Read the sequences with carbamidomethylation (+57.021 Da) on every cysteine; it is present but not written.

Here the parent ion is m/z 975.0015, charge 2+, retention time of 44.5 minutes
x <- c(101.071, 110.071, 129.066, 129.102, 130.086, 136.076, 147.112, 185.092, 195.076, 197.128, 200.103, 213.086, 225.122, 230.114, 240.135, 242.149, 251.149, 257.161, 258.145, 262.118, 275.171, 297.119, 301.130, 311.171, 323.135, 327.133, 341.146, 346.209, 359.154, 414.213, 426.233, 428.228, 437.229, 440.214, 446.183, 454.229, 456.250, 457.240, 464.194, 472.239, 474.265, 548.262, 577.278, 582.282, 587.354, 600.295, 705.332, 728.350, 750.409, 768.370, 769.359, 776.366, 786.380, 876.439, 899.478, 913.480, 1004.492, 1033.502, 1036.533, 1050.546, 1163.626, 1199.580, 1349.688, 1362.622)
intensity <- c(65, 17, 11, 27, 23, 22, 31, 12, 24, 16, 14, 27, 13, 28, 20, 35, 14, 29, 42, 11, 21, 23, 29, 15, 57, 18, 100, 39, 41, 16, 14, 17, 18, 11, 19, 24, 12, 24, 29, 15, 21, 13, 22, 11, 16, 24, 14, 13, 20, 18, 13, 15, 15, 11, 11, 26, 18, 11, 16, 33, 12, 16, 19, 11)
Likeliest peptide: ETQLQWLHYYLQAQK
Estimated probability: 0.99
Explained intensity: 77%; Cleavages seen: 12 of 14; Observed mass: 1947.988 Da; Residues whose order the peaks leave open: E1-Q3
Annotated peaks: 147.112 y1, 275.171 y2, 346.209 y3, 474.265 y4, 587.354 y5, 750.409 y6, 913.480 y7, 457.240 y7++, 1050.546 y8, 1163.626 y9, 1349.688 y10, 359.154 b3, 472.239 b4, 600.295 b5, 786.380 b6, 899.478 b7, 1036.533 b8, 1199.580 b9, 1362.622 b10, 129.102 y1-H2O, 130.086 y1-NH3, 257.161 y2-H2O, 258.145 y2-NH3, 1033.502 y8-NH3, 213.086 b2-H2O, 341.146 b3-H2O, 454.229 b4-H2O, 582.282 b5-H2O, 768.370 b6-H2O, 769.359 b6-NH3, 200.103 internal-QA, 230.114 internal-TQ, 242.149 internal-QL, 251.149 internal-LH, 301.130 internal-HY, 327.133 internal-YY, 414.213 internal-LHY, 428.228 internal-LQW, 437.229 internal-WLH, 440.214 internal-YYL, 464.194 internal-HYY, 577.278 internal-LHYY, 101.071 imm. Q, 110.071 imm. H, 136.076 imm. Y

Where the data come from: Sample conditions: run type: standard. Method used for fragmentation: HCD. Material: synthetic peptides.